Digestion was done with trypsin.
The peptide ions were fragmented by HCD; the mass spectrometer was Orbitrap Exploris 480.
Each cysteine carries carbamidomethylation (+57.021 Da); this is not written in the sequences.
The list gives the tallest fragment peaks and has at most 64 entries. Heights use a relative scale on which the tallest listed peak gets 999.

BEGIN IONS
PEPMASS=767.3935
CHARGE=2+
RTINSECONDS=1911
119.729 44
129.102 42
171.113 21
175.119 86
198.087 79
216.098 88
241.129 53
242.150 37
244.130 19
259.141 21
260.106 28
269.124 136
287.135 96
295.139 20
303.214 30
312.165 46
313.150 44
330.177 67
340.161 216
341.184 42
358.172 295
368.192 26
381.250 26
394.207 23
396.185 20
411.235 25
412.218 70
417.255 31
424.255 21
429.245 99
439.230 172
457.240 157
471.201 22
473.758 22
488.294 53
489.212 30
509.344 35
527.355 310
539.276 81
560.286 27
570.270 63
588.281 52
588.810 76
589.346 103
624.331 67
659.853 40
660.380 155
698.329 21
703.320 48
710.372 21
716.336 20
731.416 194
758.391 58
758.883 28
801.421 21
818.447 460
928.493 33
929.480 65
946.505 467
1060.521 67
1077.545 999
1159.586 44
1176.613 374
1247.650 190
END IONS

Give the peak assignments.
175.119: y1+ +R | 303.214: y2+ +K | 417.255: y3+ +N | 488.294: y4+ +A | 589.346: y5+ +T | 660.380: y6+ +A | 731.416: y7+ +A | 818.447: y8+ +S | 946.505: y9+ +Q | 473.758: y9++ | 1077.545: y10+ +M | 539.276: y10++ | 1176.613: y11+ +V | 588.810: y11++ | 1247.650: y12+ +A | 624.331: y12++ | 659.853: y13++ +A | 710.372: y14++ +T | 216.098: b3+ +GGT | 287.135: b4+ +A | 358.172: b5+ +A | 457.240: b6+ +V | 588.281: b7+ +M | 716.336: b8+ +Q | 801.421: y8-NH3+ | 928.493: y9-H2O+ | 929.480: y9-NH3+ | 1060.521: y10-NH3+ | 1159.586: y11-NH3+ | 198.087: b3-H2O+ | 269.124: b4-H2O+ | 340.161: b5-H2O+ | 439.230: b6-H2O+ | 570.270: b7-H2O+ | 698.329: b8-H2O+ | 259.141: a4+ | 330.177: a5+ | 429.245: a6+ | 560.286: a7+ | 758.391: precursor-H2O++ | 758.883: precursor-NH3++ | 171.113: int. AV | 242.150: int. AAV | 244.130: int. TAA | 260.106: int. MQ

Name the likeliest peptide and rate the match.
GGTAAVMQSAATANKR
Conf.: 0.99

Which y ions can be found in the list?
y1, y2, y3, y4, y5, y6, y7, y8, y9, y10, y11, y12, y13 and y14.

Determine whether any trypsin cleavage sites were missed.
Missed sites: 1, after K15.

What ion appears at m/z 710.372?
That's y14++ at m/z 710.372, in other words the last 14 residues (TAAVMQSAATANKR), charge 2+.

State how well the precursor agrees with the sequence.
Calculated m/z 767.3937 implies an error of -0.3 ppm.